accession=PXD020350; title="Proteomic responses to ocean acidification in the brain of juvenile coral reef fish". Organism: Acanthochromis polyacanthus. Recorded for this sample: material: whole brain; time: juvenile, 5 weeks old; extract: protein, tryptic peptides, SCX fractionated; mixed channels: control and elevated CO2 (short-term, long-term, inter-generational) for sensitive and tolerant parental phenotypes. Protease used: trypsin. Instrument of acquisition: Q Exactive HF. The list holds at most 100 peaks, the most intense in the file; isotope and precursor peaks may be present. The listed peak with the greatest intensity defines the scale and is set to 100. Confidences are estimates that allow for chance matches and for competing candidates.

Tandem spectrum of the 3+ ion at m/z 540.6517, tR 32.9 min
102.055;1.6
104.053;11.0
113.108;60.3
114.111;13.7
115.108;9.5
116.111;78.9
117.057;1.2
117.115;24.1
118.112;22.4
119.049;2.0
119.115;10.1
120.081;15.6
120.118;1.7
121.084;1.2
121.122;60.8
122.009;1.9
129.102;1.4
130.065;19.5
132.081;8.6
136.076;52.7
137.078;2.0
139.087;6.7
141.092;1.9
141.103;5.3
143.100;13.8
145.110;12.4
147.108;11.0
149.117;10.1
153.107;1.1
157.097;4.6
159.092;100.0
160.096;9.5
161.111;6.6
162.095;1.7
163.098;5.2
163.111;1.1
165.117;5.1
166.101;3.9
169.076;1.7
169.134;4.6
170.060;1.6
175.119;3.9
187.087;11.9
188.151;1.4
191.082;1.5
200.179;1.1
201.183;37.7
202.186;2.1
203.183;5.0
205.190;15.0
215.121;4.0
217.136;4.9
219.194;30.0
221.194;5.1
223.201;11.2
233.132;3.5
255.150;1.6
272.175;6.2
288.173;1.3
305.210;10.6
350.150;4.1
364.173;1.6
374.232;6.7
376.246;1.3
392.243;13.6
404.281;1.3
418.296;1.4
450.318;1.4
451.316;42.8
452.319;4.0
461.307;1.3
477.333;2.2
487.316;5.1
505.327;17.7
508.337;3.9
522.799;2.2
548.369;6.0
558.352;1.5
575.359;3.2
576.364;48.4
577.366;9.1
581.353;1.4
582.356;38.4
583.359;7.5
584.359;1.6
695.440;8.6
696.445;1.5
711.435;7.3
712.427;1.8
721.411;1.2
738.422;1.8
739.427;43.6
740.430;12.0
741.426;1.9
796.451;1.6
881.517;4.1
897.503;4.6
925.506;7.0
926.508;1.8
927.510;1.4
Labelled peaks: 104.053 imm(M), 113.108 tag reporter, 114.111 tag reporter, 115.108 tag reporter, 116.111 tag reporter, 117.115 tag reporter, 118.112 tag reporter, 119.115 tag reporter, 120.118 tag reporter, 121.122 tag reporter, 136.076 imm(Y), 137.078 imm(Y) iso1, 159.092 imm(W), 160.096 imm(W) iso1, 305.210 cleaved tag, 350.150 YW internal, 392.243 b1, 451.316 y1, 452.319 y1 iso1, 477.333 a2, 487.316 b2-H2O, 505.327 b2, 522.799 y5++, 548.369 a3, 558.352 b3-H2O, 576.364 b3, 577.366 b3 iso1, 582.356 y2, 583.359 y2 iso1, 584.359 y2 iso2, 695.440 y3, 696.445 y3 iso1, 711.435 a4, 721.411 b4-H2O, 739.427 b4, 740.430 b4 iso1, 881.517 y4, 925.506 b5, 926.508 b5 iso1, 927.510 b5 iso2
Rank 1: [iTRAQ8plex]-SIAYWIMK[iTRAQ8plex] (high, 99%)
PTMs: an iTRAQ 8-plex tag on the N-terminus and an iTRAQ 8-plex tag on K8 | Molecular formula: C63[13C]14H122N16[15N]2O17S | Theoretical neutral mass: 1618.9366 Da | Precursor error: -2.1 ppm | Bond coverage: 7 of 7 | Protein match: Dmx-like 2 (A0A3Q1G2Q7) | Protein positions: 1741-1748 | Species: Acanthochromis polyacanthus | Neutral mass: 1618.933 Da | Residues the ladder does not order: none